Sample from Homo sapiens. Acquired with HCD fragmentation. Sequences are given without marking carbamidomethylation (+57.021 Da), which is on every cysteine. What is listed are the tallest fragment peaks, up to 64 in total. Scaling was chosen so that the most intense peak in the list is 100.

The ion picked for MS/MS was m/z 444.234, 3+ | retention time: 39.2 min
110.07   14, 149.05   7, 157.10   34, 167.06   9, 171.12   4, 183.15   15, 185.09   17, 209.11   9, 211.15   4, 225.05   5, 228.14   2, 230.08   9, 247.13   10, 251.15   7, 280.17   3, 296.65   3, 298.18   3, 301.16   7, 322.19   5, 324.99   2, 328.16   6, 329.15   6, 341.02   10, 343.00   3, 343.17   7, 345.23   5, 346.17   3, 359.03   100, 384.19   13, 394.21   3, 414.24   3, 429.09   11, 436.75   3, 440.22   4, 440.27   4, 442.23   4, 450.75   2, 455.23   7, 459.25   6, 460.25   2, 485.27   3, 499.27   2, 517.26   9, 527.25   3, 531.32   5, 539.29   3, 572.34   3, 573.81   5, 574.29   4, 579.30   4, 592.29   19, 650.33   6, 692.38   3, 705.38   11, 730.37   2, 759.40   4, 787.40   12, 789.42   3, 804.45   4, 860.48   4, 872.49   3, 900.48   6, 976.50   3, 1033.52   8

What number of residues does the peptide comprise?
Residue count: 13.

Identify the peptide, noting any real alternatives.
SPLGGDVLHAHLD [almost certain]

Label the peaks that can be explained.
imm H at 110.07; a2 at 157.10; b2 at 185.09; internal-LGG at 228.14; internal-GGD at 230.08; y2 at 247.13; b3-H2O at 280.17; y5²⁺ at 296.65; b3 at 298.18; internal-LHA at 322.19; internal-GGDV at 329.15; internal-LGGD at 343.17; internal-HAH at 346.17; y3 at 384.19; y4 at 455.23; internal-LHAH at 459.25; y10²⁺ at 517.26; b6 at 527.25; internal-PLGGDV at 539.29; y11²⁺ at 573.81; y5 at 592.29; y6 at 705.38; y7 at 804.45; y9 at 976.50; y10 at 1033.52